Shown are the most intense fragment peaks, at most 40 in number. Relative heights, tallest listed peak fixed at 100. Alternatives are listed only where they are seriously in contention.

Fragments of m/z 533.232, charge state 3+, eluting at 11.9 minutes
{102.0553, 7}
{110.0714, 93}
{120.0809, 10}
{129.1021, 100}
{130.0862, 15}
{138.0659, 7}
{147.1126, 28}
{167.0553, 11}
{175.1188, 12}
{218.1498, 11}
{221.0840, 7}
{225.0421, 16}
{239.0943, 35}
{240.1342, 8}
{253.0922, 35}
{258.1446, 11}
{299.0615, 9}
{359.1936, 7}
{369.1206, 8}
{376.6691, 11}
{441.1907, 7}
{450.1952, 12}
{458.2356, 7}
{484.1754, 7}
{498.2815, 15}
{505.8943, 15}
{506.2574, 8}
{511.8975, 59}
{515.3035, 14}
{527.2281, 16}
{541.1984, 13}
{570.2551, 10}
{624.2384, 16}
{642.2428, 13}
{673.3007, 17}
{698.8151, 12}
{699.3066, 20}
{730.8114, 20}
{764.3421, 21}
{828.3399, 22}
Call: HDGSSGTKEEFM(+15.99)EK
Estimated confidence: 99%
Alternative assignments: none
Formula: C65H100N18O27S | Matched intensity: 77% | Protein match: 4-hydroxy-3-methylbut-2-enyl diphosphate reductase (AXG93_4874s1370, A0A176WHG2)
Annotated peaks:
102.0553,imm(E)
110.0714,imm(H)
120.0809,imm(F)
129.1021,y1-H2O
130.0862,y1-NH3
147.1126,y1
253.0922,b2
258.1446,y2-H2O
359.1936,y3-CH4SO
376.6691,b8-H2O^2+
441.1907,b9-H2O^2+
450.1952,b9^2+
484.1754,b5
506.2574,y4-CH4SO
511.8975,precursor-CH4SO^3+
527.2281,precursor-H2O^3+
541.1984,b6
570.2551,y4
624.2384,b7-H2O
642.2428,b7
673.3007,y12^2+
698.8151,y13-CH4SO^2+
699.3066,y5
730.8114,y13^2+
764.3421,y6-CH4SO
828.3399,y6

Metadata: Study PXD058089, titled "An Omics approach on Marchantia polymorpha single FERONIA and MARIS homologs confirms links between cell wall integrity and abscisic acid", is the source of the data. Organism: Marchantia polymorpha. Sample details: run type: fraction series; material: thallus with rhizoids; pooled conditions: Tak-1, Tak-2, Mpfer-1, Mpmri-1; extract: strong cation exchange fractionation; fraction: SCX fraction 7. The protease used was trypsin. MS instrument: Q Exactive Plus | fragmentation: HCD.